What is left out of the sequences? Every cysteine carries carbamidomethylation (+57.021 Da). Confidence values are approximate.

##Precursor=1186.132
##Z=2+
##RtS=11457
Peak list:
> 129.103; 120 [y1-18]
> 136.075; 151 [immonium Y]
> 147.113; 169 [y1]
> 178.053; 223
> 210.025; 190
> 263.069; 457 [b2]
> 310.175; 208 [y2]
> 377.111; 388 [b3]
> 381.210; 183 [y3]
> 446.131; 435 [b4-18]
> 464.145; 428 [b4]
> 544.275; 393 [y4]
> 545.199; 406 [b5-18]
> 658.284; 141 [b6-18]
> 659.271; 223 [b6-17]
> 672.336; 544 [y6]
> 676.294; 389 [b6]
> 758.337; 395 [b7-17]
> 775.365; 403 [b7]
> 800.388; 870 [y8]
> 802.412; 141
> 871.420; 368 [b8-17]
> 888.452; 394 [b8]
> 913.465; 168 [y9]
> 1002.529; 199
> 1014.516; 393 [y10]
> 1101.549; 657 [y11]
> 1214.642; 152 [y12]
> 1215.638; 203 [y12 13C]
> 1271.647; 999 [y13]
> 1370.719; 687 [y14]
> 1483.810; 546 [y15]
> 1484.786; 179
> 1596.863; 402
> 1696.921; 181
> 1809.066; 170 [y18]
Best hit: M[+15.9949]DNSVLVLIVGLSTIGAGAYAYK, probability 99%
Mods: oxidation on M1
Explained intensity: 88%
Order taken from the database: M1-D2, G16-A17, G18-A19

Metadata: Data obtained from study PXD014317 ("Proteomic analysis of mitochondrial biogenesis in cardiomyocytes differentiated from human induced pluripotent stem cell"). Species listed for the study: Homo sapiens and Mus musculus. Conditions of this sample: material: heart; time: adult (90 days); extract: mitochondria-enriched protein extract. enzyme=trypsin. The spectra were recorded on Q Exactive.